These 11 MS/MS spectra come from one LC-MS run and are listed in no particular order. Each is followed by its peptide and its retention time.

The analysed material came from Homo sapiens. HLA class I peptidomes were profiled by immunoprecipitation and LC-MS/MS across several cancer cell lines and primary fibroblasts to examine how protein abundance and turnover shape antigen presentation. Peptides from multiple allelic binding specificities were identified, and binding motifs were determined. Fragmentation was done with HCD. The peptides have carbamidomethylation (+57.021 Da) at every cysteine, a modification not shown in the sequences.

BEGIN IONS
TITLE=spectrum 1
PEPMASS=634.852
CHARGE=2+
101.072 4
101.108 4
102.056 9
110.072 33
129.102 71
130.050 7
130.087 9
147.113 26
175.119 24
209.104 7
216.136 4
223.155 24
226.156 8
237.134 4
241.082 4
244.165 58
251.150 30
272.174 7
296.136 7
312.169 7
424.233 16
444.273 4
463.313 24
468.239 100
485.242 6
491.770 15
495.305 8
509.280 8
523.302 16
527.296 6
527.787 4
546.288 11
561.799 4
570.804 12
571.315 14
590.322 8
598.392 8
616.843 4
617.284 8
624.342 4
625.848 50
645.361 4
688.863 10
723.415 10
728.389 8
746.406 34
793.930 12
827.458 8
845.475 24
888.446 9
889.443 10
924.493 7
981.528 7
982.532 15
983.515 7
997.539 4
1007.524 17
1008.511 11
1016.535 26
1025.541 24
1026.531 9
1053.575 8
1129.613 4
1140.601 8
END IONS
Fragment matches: 147.113 y1 | 244.165 y2 | 546.288 y6 | 645.361 y7 | 746.406 y8 | 845.475 y9 | 982.532 y10 | 491.770 y10²⁺ | 1053.575 y11 | 527.296 y11²⁺ | 1140.601 y12 | 570.804 y12²⁺ | 216.136 b2 | 424.233 b4 | 523.302 b5 | 624.342 b6 | 723.415 b7 | 924.493 b10 | 1025.541 b11 | 561.799 b12²⁺ | 129.102 y1-H2O | 130.087 y1-NH3 | 226.156 y2-H2O | 728.389 y8-H2O | 827.458 y9-H2O | 1007.524 b11-H2O | 1008.511 b11-NH3 | 101.108 a1 | 495.305 a5 | 997.539 a11 | 625.848 precursor-H2O²⁺ | 209.104 int AH | 237.134 int HV | 296.136 int SAH | 110.072 imm(H)
Putative peptide: KSAHVTVSGGTPK (firm)
Elution time: 30.5 minutes

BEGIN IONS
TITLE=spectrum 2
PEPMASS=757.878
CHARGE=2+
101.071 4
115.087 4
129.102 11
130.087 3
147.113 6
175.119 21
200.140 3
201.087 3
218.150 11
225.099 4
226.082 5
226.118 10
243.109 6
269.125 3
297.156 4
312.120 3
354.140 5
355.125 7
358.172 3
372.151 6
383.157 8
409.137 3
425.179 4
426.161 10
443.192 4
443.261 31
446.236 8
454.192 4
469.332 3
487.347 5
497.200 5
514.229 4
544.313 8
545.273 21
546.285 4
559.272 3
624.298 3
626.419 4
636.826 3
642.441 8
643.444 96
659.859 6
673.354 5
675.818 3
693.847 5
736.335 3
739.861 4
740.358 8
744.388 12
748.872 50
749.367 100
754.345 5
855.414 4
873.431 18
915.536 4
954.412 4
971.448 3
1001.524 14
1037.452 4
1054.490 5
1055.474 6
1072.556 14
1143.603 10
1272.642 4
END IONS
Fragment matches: 147.113 y1 | 218.150 y2 | 443.261 y4 | 544.313 y5 | 673.354 y6 | 744.388 y7 | 873.431 y8 | 1001.524 y9 | 1072.556 y10 | 1143.603 y11 | 1272.642 y12 | 636.826 y12²⁺ | 693.847 y13²⁺ | 243.109 b2 | 372.151 b3 | 443.192 b4 | 514.229 b5 | 971.448 b9 | 129.102 y1-H2O | 130.087 y1-NH3 | 200.140 y2-H2O | 855.414 y8-H2O | 225.099 b2-H2O | 226.082 b2-NH3 | 354.140 b3-H2O | 355.125 b3-NH3 | 425.179 b4-H2O | 426.161 b4-NH3 | 497.200 b5-NH3 | 954.412 b9-NH3 | 1054.490 b10-H2O | 1055.474 b10-NH3 | 675.818 b13-H2O²⁺ | 101.071 a1 | 748.872 precursor-H2O²⁺ | 749.367 precursor-NH3²⁺ | 201.087 int EA | 226.118 int PQ | 297.156 int PQA
Putative peptide: QNEAAKEAETPQAK (firm)
Elution time: 31.2 minutes

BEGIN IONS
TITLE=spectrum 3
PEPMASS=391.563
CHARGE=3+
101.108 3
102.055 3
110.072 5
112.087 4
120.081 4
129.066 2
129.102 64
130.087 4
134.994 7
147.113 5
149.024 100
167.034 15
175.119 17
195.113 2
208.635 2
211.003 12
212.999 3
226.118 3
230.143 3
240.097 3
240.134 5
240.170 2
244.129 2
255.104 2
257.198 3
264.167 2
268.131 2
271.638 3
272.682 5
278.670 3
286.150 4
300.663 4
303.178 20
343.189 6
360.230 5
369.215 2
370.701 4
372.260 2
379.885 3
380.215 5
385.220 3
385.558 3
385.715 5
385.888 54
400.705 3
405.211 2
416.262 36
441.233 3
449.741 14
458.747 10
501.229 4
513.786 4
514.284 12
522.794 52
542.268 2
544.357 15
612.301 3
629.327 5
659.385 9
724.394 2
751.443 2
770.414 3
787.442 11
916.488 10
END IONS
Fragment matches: 175.119 y1 | 303.178 y2 | 416.262 y3 | 208.635 y3²⁺ | 544.357 y4 | 272.682 y4²⁺ | 659.385 y5 | 787.442 y6 | 916.488 y7 | 458.747 y7²⁺ | 522.794 y8²⁺ | 257.198 b2 | 129.102 b2²⁺ | 629.327 b5 | 286.150 y2-NH3 | 264.167 y4-NH3²⁺ | 770.414 y6-NH3 | 385.220 y6-H2O²⁺ | 385.715 y6-NH3²⁺ | 449.741 y7-H2O²⁺ | 513.786 y8-H2O²⁺ | 514.284 y8-NH3²⁺ | 240.170 b2-NH3 | 369.215 b3-NH3 | 612.301 b5-NH3 | 370.701 b6-NH3²⁺ | 101.108 a1 | 385.558 precursor-H2O³⁺ | 385.888 precursor-NH3³⁺ | 244.129 int DK | 501.229 int KEQD | 102.055 imm(E) | 112.087 imm(R-NH3)
Putative peptide: KKEQDKLQR (firm)
Elution time: 18.5 minutes

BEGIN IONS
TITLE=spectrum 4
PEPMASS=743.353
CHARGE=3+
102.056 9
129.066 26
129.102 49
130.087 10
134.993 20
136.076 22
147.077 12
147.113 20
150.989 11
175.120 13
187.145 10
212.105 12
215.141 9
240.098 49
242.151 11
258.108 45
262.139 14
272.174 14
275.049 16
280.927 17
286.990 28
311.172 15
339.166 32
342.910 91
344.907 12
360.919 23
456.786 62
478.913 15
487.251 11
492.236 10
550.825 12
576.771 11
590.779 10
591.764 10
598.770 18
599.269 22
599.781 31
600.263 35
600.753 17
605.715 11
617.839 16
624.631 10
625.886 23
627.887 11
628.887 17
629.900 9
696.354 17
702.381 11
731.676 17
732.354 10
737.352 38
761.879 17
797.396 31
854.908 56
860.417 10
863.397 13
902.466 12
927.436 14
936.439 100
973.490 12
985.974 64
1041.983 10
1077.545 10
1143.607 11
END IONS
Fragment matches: 147.113 y1 | 262.139 y2 | 492.236 y4 | 1077.545 y9 | 696.354 y12²⁺ | 761.879 y13²⁺ | 797.396 y14²⁺ | 854.908 y15²⁺ | 936.439 y16²⁺ | 624.631 y16³⁺ | 985.974 y17²⁺ | 258.108 b2 | 129.102 y1-H2O | 130.087 y1-NH3 | 927.436 y16-H2O²⁺ | 240.098 b2-H2O | 339.166 b3-H2O | 102.056 a1 | 737.352 precursor-H2O³⁺ | 136.076 imm(Y)
Putative peptide: EQVYDAMGEKEEAKKTEDK (firm)
Elution time: 52.6 minutes

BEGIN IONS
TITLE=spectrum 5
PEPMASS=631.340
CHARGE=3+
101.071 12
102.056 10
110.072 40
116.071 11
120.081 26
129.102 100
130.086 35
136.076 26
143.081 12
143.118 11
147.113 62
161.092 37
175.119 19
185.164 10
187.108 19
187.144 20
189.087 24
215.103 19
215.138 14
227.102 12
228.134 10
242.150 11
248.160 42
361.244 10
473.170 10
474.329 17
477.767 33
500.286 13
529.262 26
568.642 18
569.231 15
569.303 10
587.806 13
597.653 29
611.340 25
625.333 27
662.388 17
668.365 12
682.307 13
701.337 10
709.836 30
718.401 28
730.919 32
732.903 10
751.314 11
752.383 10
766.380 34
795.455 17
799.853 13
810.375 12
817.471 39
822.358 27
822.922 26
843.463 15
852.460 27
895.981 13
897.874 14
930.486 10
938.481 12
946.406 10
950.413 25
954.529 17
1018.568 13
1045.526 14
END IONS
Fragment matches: 147.113 y1 | 248.160 y2 | 361.244 y3 | 474.329 y4 | 718.401 y6 | 817.471 y7 | 954.529 y8 | 477.767 y8²⁺ | 662.388 y11²⁺ | 730.919 y12²⁺ | 852.460 y14²⁺ | 568.642 y14³⁺ | 895.981 y15²⁺ | 597.653 y15³⁺ | 189.087 b2 | 569.231 b5 | 682.307 b6 | 810.375 b7 | 938.481 b8 | 587.806 b10²⁺ | 709.836 b12²⁺ | 766.380 b13²⁺ | 822.922 b14²⁺ | 129.102 y1-H2O | 130.086 y1-NH3 | 116.071 y2-NH3²⁺ | 843.463 y14-H2O²⁺ | 529.262 b9-H2O²⁺ | 161.092 a2 | 625.333 precursor-H2O³⁺ | 187.144 int LT-CO | 215.138 int LT | 242.150 int LQ | 101.071 imm(Q) | 102.056 imm(E) | 110.072 imm(H)
Putative peptide: TSNEHLQKHVEDLLTK (good)
Elution time: 94.8 minutes

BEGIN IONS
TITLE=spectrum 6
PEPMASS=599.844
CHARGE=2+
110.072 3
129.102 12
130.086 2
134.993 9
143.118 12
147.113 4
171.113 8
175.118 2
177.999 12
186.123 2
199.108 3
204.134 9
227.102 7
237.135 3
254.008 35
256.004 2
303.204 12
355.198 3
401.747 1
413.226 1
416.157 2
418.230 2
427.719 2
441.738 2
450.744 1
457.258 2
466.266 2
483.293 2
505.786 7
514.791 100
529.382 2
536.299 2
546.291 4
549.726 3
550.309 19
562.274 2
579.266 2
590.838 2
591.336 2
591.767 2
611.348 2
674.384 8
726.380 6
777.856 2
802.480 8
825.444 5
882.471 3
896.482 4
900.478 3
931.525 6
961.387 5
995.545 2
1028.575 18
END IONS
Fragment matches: 147.113 y1 | 204.134 y2 | 303.204 y3 | 418.230 y4 | 546.291 y5 | 674.384 y6 | 802.480 y7 | 401.747 y7²⁺ | 931.525 y8 | 466.266 y8²⁺ | 1028.575 y9 | 514.791 y9²⁺ | 550.309 y10²⁺ | 171.113 b2 | 896.482 b8 | 995.545 b9 | 129.102 y1-H2O | 130.086 y1-NH3 | 186.123 y2-H2O | 457.258 y8-H2O²⁺ | 505.786 y9-H2O²⁺ | 143.118 a2 | 590.838 precursor-H2O²⁺ | 591.336 precursor-NH3²⁺ | 199.108 int PE-CO | 227.102 int PE | 355.198 int PEK | 483.293 int PEKK | 611.348 int PEKKQ | 726.380 int PEKKQD
Putative peptide: VAPEKKQDVGK (firm)
Elution time: 22.7 minutes

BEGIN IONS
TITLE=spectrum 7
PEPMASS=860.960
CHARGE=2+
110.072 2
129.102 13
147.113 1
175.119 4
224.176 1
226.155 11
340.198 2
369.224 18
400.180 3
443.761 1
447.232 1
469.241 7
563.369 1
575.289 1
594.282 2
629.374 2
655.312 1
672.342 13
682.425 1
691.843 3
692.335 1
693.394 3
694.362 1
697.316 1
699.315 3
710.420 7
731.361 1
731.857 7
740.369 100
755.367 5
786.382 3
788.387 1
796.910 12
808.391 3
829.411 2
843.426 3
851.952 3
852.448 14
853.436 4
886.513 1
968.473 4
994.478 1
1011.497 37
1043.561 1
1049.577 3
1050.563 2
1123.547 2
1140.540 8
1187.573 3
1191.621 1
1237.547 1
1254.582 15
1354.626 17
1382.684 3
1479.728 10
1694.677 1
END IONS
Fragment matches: 175.119 y1 | 447.232 y4 | 575.289 y6 | 672.342 y7 | 786.382 y8 | 1011.497 y10 | 1140.540 y11 | 1254.582 y12 | 1382.684 y13 | 691.843 y13²⁺ | 1479.728 y14 | 740.369 y14²⁺ | 796.910 y15²⁺ | 710.420 b6 | 1049.577 b9 | 655.312 y7-NH3 | 994.478 y10-NH3 | 1237.547 y12-NH3 | 731.361 y14-H2O²⁺ | 731.857 y14-NH3²⁺ | 224.176 b2-H2O | 563.369 b5-H2O | 693.394 b6-NH3 | 682.425 a6 | 851.952 precursor-H2O²⁺ | 852.448 precursor-NH3²⁺ | 226.155 int PK | 340.198 int PKN | 469.241 int PKNE
Putative peptide: KLPKNEPQNPGANSAR (firm)
Elution time: 36.5 minutes

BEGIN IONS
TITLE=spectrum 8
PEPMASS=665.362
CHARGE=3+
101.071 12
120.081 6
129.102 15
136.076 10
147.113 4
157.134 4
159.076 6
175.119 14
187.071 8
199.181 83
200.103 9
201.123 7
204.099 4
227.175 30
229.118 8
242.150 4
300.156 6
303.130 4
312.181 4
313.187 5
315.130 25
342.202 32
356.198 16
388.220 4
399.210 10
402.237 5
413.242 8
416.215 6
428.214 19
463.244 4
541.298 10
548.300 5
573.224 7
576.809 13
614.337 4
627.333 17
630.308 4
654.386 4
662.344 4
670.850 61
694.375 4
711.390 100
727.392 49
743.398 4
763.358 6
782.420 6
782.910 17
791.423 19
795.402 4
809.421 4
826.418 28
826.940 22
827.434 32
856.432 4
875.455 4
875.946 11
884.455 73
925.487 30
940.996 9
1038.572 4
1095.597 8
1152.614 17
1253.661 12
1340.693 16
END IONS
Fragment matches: 175.119 y1 | 312.181 y2 | 399.210 y3 | 614.337 y5 | 711.390 y6 | 356.198 y6²⁺ | 826.418 y7 | 925.487 y8 | 463.244 y8²⁺ | 1038.572 y9 | 1095.597 y10 | 548.300 y10²⁺ | 1152.614 y11 | 576.809 y11²⁺ | 1253.661 y12 | 627.333 y12²⁺ | 1340.693 y13 | 670.850 y13²⁺ | 727.392 y14²⁺ | 791.423 y15²⁺ | 826.940 y16²⁺ | 884.455 y17²⁺ | 940.996 y18²⁺ | 227.175 b2 | 342.202 b3 | 413.242 b4 | 541.298 b5 | 654.386 b6 | 782.420 y15-H2O²⁺ | 782.910 y15-NH3²⁺ | 875.455 y17-H2O²⁺ | 875.946 y17-NH3²⁺ | 199.181 a2 | 159.076 int TG | 187.071 int DA | 200.103 int AQ | 201.123 int LS | 229.118 int LD | 242.150 int QL | 300.156 int LDA | 303.130 int STGG | 313.187 int AQL | 315.130 int DAQ | 428.214 int LDAQ | 101.071 imm(Q) | 827.434 y16²⁺+i
Putative peptide: LLDAQLSTGGIVDPSKSHR (firm)
Elution time: 132.2 minutes

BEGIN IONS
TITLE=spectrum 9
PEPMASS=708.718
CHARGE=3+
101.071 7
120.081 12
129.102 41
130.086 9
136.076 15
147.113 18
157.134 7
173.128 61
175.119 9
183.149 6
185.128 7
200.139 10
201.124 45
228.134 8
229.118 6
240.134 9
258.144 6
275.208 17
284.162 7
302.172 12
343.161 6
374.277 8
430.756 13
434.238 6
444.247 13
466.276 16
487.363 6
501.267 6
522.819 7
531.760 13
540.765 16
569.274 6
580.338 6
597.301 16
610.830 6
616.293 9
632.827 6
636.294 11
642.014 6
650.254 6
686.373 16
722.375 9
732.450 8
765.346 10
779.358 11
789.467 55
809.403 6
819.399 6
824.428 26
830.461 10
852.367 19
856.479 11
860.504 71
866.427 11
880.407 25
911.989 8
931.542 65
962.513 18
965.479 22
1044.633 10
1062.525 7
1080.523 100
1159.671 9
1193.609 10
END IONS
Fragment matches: 147.113 y1 | 275.208 y2 | 374.277 y3 | 487.363 y4 | 732.450 y6 | 789.467 y7 | 860.504 y8 | 430.756 y8²⁺ | 931.542 y9 | 466.276 y9²⁺ | 1044.633 y10 | 522.819 y10²⁺ | 580.338 y11²⁺ | 830.461 y16²⁺ | 911.989 y17²⁺ | 962.513 y18²⁺ | 642.014 y18³⁺ | 201.124 b2 | 302.172 b3 | 722.375 b6 | 809.403 b7 | 866.427 b8 | 1080.523 b10 | 540.765 b10²⁺ | 1193.609 b11 | 597.301 b11²⁺ | 632.827 b12²⁺ | 819.399 b16²⁺ | 129.102 y1-H2O | 130.086 y1-NH3 | 284.162 b3-H2O | 1062.525 b10-H2O | 531.760 b10-H2O²⁺ | 173.128 a2 | 157.134 int IA-CO | 185.128 int IA | 229.118 int DI | 240.134 int KE-H2O | 258.144 int KE | 136.076 imm(Y)
Putative peptide: SLTYKESGVDIAAGNMLVKK (firm)
Elution time: 140.8 minutes

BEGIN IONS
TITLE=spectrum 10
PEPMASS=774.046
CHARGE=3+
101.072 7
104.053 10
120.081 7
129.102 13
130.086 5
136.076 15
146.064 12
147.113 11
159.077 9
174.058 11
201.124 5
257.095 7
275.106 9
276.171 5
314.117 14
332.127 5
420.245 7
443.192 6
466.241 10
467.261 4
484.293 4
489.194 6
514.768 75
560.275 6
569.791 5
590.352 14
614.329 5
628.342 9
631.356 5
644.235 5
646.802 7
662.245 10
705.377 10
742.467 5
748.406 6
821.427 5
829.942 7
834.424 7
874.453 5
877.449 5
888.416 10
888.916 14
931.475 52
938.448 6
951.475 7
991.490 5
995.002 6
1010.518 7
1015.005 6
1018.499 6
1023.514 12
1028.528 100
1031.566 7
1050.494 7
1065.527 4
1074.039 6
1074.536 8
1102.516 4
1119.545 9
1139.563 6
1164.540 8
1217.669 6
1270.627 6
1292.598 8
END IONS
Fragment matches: 147.113 y1 | 420.245 y4 | 590.352 y6 | 705.377 y7 | 834.424 y8 | 931.475 y9 | 466.241 y9²⁺ | 1028.528 y10 | 514.768 y10²⁺ | 1270.627 y12 | 829.942 y15²⁺ | 995.002 y18²⁺ | 1023.514 y19²⁺ | 1074.039 y20²⁺ | 174.058 b1 | 275.106 b2 | 332.127 b3 | 662.245 b6 | 1050.494 b9 | 1164.540 b10 | 1292.598 b11 | 646.802 b11²⁺ | 129.102 y1-H2O | 130.086 y1-NH3 | 1010.518 y10-H2O | 1139.563 y11-NH3 | 569.791 y11-H2O²⁺ | 821.427 y15-NH3²⁺ | 1015.005 y19-NH3²⁺ | 1065.527 y20-NH3²⁺ | 257.095 b2-H2O | 314.117 b3-H2O | 644.235 b6-H2O | 146.064 a1 | 159.077 int TG | 201.124 int IS | 276.171 int FK | 101.072 imm(Q) | 104.053 imm(M) | 120.081 imm(F) | 1074.536 y20²⁺+i
Putative peptide: [Acetyl]-MTGSNEFKLNQPPEDGISSVK (firm)
Elution time: 169.8 minutes

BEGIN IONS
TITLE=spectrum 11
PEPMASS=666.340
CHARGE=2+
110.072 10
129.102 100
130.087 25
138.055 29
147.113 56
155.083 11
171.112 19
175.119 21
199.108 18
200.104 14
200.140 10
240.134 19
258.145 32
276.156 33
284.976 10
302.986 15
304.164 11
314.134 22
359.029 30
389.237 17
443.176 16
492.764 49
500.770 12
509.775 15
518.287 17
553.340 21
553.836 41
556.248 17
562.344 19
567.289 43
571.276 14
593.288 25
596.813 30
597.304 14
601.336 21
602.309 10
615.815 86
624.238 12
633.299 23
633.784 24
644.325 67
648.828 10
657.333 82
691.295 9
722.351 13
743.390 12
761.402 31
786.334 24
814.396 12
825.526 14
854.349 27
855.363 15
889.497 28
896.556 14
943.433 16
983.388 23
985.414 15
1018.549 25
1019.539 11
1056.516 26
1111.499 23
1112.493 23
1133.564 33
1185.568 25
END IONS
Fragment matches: 147.113 y1 | 276.156 y2 | 389.237 y3 | 518.287 y4 | 633.299 y5 | 761.402 y6 | 889.497 y7 | 1018.549 y8 | 509.775 y8²⁺ | 1133.564 y9 | 567.289 y9²⁺ | 615.815 y10²⁺ | 199.108 b2 | 314.134 b3 | 443.176 b4 | 571.276 b5 | 814.396 b7 | 943.433 b8 | 1056.516 b9 | 1185.568 b10 | 593.288 b10²⁺ | 129.102 y1-H2O | 130.087 y1-NH3 | 258.145 y2-H2O | 743.390 y6-H2O | 500.770 y8-H2O²⁺ | 171.112 a2 | 657.333 precursor-H2O²⁺
Putative peptide: TPDEKKDEIEK (firm)
Elution time: 27.5 minutes